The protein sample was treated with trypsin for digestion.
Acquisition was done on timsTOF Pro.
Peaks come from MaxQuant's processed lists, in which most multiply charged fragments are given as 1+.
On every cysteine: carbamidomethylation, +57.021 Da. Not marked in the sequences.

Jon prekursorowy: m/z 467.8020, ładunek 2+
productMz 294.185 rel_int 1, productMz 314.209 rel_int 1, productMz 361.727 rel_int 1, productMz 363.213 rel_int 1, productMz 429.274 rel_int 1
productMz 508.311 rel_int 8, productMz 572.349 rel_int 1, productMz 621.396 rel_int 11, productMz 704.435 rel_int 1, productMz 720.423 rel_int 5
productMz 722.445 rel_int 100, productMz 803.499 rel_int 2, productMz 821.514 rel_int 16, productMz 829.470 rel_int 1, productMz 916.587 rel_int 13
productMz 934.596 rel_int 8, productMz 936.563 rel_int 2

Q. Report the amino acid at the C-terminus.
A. It is lysine (K).

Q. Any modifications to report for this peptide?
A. Yes, namely hydroxyisobutyrylation on K5.

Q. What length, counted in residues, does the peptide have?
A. It has 7 residues.

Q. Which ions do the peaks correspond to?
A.
294.185 → y2+
508.311 → y3+
621.396 → y4+
722.445 → y5+
361.727 → y5++
821.514 → y6+
314.209 → b3+
704.435 → y5-H2O+
803.499 → y6-H2O+
934.596 → p+
429.274 → internal TIK[hydroxyisobutyryl]

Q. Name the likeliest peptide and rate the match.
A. LVTIK[hydroxyisobutyryl]FK, probability 0.90

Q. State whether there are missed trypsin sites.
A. No.

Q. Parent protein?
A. Phosphatidylinositol transfer protein beta isoform (Pitpnb, P53811), residues 195 to 201.

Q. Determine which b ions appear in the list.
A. b3.

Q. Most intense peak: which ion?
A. m/z 722.445: y5+, the last 5 residues (TIKFK), charge 1+.